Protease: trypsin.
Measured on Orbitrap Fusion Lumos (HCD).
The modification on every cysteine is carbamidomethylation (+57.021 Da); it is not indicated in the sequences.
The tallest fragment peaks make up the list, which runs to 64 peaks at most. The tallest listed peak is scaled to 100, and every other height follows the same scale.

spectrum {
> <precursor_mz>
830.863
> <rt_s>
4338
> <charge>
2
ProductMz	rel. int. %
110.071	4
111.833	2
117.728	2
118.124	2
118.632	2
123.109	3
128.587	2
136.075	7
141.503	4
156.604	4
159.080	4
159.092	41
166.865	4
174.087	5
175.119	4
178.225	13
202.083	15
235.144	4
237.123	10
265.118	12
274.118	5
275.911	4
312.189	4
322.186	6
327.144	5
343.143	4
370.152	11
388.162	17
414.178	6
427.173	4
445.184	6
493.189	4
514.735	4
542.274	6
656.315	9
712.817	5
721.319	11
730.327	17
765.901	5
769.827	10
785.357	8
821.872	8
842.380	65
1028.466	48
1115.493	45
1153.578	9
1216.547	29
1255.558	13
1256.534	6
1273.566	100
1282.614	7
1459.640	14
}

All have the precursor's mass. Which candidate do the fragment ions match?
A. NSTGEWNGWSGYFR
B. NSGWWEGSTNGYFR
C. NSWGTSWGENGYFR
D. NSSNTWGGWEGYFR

C, sequence NSWGTSWGENGYFR. In terms of matched b and y ions, the counts are 6 for A, 9 for B, 16 for C and 6 for D.

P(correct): 99%
What each peak is: 136.08 = imm(Y), 159.09 = imm(W), 174.09 = a2, 175.12 = y1, 202.08 = b2, 274.12 = int. SW, 322.19 = y2, 370.15 = b3-H2O, 388.16 = b3, 427.17 = b4-H2O, 445.18 = b4, 514.74 = y8^2, 542.27 = y4, 656.32 = y5, 721.32 = y12-H2O^2, 730.33 = y12^2, 785.36 = y6, 842.38 = y7, 1028.47 = y8, 1115.49 = y9, 1216.55 = y10, 1255.56 = y11-H2O, 1256.53 = y11-NH3, 1273.57 = y11, 1459.64 = y12